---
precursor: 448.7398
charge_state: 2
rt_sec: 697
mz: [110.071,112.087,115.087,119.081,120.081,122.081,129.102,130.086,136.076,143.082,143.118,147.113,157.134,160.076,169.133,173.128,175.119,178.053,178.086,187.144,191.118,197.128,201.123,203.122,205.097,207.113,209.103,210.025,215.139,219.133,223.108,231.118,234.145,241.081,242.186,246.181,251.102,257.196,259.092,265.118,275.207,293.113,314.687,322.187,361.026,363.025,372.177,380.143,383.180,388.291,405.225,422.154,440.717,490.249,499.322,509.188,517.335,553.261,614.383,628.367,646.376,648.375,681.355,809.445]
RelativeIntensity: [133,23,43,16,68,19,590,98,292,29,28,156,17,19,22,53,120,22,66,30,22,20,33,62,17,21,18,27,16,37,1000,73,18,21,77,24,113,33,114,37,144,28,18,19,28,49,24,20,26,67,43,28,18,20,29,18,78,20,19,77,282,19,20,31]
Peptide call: SYEEIKK
Confidence: very high
PTMs: none; Chemical formula: C40H65N9O14; Calculated monoisotopic mass: 895.4651 Da; Precursor error: -0.1 ppm; Share of listed intensity explained: 72%; Precursor neutral mass: 895.465 Da
Annotation: y1-H2O+ at 129.10; y1-NH3+ at 130.09; Y immonium at 136.08; y1+ at 147.11; a2+ at 223.11; internal EE-H2O at 241.08; internal IK at 242.19; b2+ at 251.10; y2-H2O+ at 257.20; internal EE at 259.09; internal YE-CO at 265.12; y2+ at 275.21; internal YE at 293.11; y5-H2O++ at 314.69; internal EEI at 372.18; b3+ at 380.14; y3+ at 388.29; y6++ at 405.23; internal YEE at 422.15; y4-H2O+ at 499.32; b4+ at 509.19; y4+ at 517.34; y5-H2O+ at 628.37; y5+ at 646.38; y6+ at 809.45

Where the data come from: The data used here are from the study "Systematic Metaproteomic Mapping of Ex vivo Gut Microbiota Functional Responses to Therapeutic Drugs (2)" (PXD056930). Experimental condition: organism: human gut metagenome; material: feces (ex vivo cultured gut microbiota). Proteolytic enzyme: trypsin. Fragmentation by HCD; spectra measured on Orbitrap Exploris 480.